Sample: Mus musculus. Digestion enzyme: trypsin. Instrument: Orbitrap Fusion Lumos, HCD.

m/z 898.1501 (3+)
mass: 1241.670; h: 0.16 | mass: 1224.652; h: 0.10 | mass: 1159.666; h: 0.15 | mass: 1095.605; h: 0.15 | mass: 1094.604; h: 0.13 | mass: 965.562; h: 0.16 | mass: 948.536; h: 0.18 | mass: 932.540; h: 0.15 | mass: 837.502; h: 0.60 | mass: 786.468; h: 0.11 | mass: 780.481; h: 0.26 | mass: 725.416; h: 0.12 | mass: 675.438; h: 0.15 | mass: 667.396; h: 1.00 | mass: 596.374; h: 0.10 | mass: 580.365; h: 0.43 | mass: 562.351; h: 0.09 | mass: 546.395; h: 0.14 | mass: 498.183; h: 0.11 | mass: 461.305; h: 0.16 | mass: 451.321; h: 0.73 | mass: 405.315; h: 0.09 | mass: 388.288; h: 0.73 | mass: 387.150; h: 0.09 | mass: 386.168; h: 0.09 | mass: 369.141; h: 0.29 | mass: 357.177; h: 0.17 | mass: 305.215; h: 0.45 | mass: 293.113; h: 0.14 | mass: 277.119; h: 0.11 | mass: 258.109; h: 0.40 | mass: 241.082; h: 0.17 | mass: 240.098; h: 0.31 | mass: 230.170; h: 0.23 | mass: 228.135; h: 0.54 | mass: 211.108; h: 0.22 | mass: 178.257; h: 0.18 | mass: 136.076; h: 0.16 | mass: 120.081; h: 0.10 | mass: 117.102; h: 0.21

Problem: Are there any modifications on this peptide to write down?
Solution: Yes, the peptide carries a TMTpro tag on K7 and a TMTpro tag on K17.

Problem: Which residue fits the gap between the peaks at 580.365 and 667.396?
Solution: For a gap of 87.031, the match is serine (S), with residue mass 87.032.

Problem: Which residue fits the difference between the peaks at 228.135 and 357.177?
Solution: Gap: 129.042 | Match: glutamate (E) | Residue mass: 129.043

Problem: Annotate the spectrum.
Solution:
ion	m/z
y1+ +K[TMTpro]	451.321
y2+ +E	580.365
y3+ +S	667.396
y4+ +L	780.481
y5+ +G	837.502
y6+ +Q	965.562
y7+ +E	1094.604
y8+ +F	1241.670
b2+ +VQ	228.135
b3+ +E	357.177
b7+	1159.666
y2-H2O+	562.351
y6-NH3+	948.536
y8-NH3+	1224.652
y13-H2O++	1095.605
b2-NH3+	211.108
internal-QE-H2O	240.098
internal-QE	258.109
internal-EF	277.119
internal-YE	293.113
internal-EQE-H2O	369.141
internal-QEQ	386.168
internal-EQE	387.150
internal-LK[TMTpro]	546.395
internal-K[TMTpro]Y	596.374
internal-ELK[TMTpro]	675.438
internal-K[TMTpro]YE	725.416
F immonium	120.081
Y immonium	136.076
whole tag	305.215

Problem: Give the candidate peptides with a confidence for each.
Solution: VQEQELK[TMTpro]YEFEQGLSEK[TMTpro] [99%]

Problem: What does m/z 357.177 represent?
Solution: m/z 357.177 is due to b3+, that is, the first 3 residues (VQE), charge 1+.

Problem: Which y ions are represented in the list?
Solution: y1, y2, y3, y4, y5, y6, y7 and y8.